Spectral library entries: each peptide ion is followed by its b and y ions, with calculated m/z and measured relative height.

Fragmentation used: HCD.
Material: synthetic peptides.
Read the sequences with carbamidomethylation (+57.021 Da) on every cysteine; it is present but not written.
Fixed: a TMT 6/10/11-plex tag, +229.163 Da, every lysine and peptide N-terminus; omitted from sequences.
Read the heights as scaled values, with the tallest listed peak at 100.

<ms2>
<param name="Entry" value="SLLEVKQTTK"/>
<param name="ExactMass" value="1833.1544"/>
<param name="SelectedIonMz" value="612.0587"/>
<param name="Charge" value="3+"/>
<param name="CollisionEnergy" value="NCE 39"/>
<mz_array>317.20 376.28 430.29 477.32 532.35 543.37 564.87 578.37 581.88 628.90 646.40 672.41 679.43 702.94 706.43 729.95 759.49 771.48</mz_array>
<intensity_array>87.5 62.5 62.5 50.0 37.5 62.5 50.0 62.5 75.0 37.5 37.5 100.0 12.5 50.0 62.5 12.5 37.5 37.5</intensity_array>
<ion>"b1" "y1" "b2" "y2" "y5(2+)" "b3" "b6(2+)" "y3" "y6(2+)" "b7(2+)" "y7(2+)" "b4" "b8(2+)" "y8(2+)" "y4" "b9(2+)" "y9(2+)" "b5"</ion>
</ms2>

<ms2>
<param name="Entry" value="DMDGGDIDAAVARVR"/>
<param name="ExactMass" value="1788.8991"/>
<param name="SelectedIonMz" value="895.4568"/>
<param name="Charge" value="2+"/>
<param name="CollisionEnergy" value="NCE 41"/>
<mz_array>175.12 274.19 345.20 371.74 429.25 476.24 485.79 501.33 591.26 600.33 648.29 705.31 742.47 758.87 808.40 820.33 933.42 970.58 1048.45 1119.48 1190.52 1199.65</mz_array>
<intensity_array>63.0 19.0 92.0 21.0 8.0 18.0 8.0 5.0 100.0 8.0 8.0 13.0 41.0 8.0 6.0 77.0 10.0 12.0 38.0 12.0 8.0 6.0</intensity_array>
<ion>"y1" "y2" "b1" "y7(2+)" "y8(2+)" "b2" "y9(2+)" "y4" "b3" "y12(2+)" "b4" "b5" "y7" "b13(2+)" "b14(2+)" "b6" "b7" "y9" "b8" "b9" "b10" "y12"</ion>
</ms2>

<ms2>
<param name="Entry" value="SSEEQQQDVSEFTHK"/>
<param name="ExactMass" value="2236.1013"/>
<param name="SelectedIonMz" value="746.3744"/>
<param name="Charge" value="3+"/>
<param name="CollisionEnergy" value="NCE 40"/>
<mz_array>257.17 307.69 317.20 376.28 381.23 404.23 445.75 489.27 513.33 533.28 538.80 614.38 662.32 761.45 790.38 917.44 918.44 977.53 1046.50 1076.59 1161.52 1191.62 1260.59 1319.68 1347.62 1476.67</mz_array>
<intensity_array>33.0 11.0 14.0 89.0 4.0 19.0 1.0 5.0 67.0 75.0 2.0 40.0 100.0 24.0 69.0 2.0 32.0 26.0 6.0 5.0 29.0 5.0 3.0 2.0 2.0 1.0</intensity_array>
<ion>"y2(2+)" "y3(2+)" "b1" "y1" "y4(2+)" "b2" "y5(2+)" "y6(2+)" "y2" "b3" "y7(2+)" "y3" "b4" "y4" "b5" "y13(2+)" "b6" "y6" "b7" "y7" "b8" "y8" "b9" "y9" "b10" "b11"</ion>
</ms2>

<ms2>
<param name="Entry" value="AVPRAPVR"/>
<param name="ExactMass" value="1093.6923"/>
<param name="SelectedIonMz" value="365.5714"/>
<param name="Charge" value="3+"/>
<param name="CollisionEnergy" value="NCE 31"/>
<mz_array>175.12 186.12 221.64 274.19 301.21 327.22 348.22 362.74 371.24 397.75 400.28 411.26 442.28 460.80 695.43 821.52</mz_array>
<intensity_array>100.0 13.0 3.0 6.0 39.0 35.0 13.0 30.0 43.0 8.0 74.0 9.0 41.0 27.0 2.0 1.0</intensity_array>
<ion>"y1" "y3(2+)" "y4(2+)" "y2" "b1" "b4(2+)" "y6(2+)" "b5(2+)" "y3" "y7(2+)" "b2" "b6(2+)" "y4" "b7(2+)" "y6" "b6"</ion>
</ms2>